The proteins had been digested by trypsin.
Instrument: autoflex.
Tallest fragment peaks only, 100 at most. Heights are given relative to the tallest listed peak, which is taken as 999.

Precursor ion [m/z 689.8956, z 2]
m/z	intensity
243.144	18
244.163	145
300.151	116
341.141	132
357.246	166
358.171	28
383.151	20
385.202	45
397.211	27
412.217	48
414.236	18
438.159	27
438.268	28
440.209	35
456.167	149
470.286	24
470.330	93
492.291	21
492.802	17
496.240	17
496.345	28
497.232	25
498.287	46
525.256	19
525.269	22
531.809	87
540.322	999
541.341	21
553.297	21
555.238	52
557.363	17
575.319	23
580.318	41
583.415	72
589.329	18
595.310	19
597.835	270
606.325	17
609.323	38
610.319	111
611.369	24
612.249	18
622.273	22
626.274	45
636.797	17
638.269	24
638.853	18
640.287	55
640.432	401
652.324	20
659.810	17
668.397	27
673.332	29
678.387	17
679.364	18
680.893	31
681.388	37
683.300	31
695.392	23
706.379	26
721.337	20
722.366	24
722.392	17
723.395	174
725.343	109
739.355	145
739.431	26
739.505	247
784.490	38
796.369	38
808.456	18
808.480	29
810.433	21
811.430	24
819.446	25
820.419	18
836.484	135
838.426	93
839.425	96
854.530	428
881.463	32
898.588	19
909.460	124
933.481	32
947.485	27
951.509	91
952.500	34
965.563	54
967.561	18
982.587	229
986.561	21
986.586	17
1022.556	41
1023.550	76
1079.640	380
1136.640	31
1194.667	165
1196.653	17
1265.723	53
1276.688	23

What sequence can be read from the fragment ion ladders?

Given a precursor m/z of 689.8956 and a charge of 2+, the neutral mass equals 1377.777 Da.

In the y series, reading runs from the C-terminus and begins at water plus a proton (19.018):
y2 244.163: +225.145 = possibly K + P
y3 357.246: +113.083 = L/I
y4 470.330: +113.084 = L/I
y5 583.415: +113.085 = L/I
y6 640.432: +57.017 = G
y7 739.505: +99.073 = V
y8 854.530: +115.025 = D
y9 982.587: +128.057 = Q
y10 1079.640: +97.053 = P
y11 1194.667: +115.027 = D
y12 1265.723: +71.056 = A
From the final y ion to the whole peptide (MH+): 113.06 = L/I

b series, N-terminal residue first, counted from a proton (1.007):
b(n) 300.151: +299.144 = possibly L/I + W
b(n) 397.211: +97.060 = P
b(n) 525.269: +128.058 = Q
b(n) 640.287: +115.018 = D
b(n) 739.355: +99.068 = V
b(n) 796.369: +57.014 = G
b(n) 909.460: +113.091 = L/I
b(n) 1022.556: +113.096 = L/I
From the final b ion to the whole peptide (MH+ minus water): 338.22 = an unresolved gap

Partial sequence: LADPQDVGLLL[225.145 Da]. L stands for leucine or isoleucine, which have the same mass.

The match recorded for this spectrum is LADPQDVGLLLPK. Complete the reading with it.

Gap 225.145 -> PK (225.148)
The whole peptide comes to 1377.787 Da, against 1377.777 measured.

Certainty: 99%
Fragment ions:
* 244.16 = y2+
* 300.15 = b3+
* 341.14 = int. DPQ
* 357.25 = y3+
* 397.21 = b4+
* 440.21 = int. PQDV
* 456.17 = int. DPQD
* 470.33 = y4+
* 497.23 = int. PQDVG
* 525.27 = b5+
* 531.81 = y10-NH3++
* 540.32 = y10++
* 583.42 = y5+
* 589.33 = y11-NH3++
* 597.84 = y11++
* 610.32 = int. PQDVGL
* 622.27 = b6-H2O+
* 640.29 = b6+
* 640.43 = y6+
* 680.89 = precursor-H2O++
* 681.39 = precursor-NH3++
* 721.34 = b7-H2O+
* 739.36 = b7+
* 739.51 = y7+
* 796.37 = b8+
* 854.53 = y8+
* 881.46 = a9+
* 909.46 = b9+
* 965.56 = y9-NH3+
* 982.59 = y9+
* 1022.56 = b10+
* 1079.64 = y10+
* 1194.67 = y11+
* 1265.72 = y12+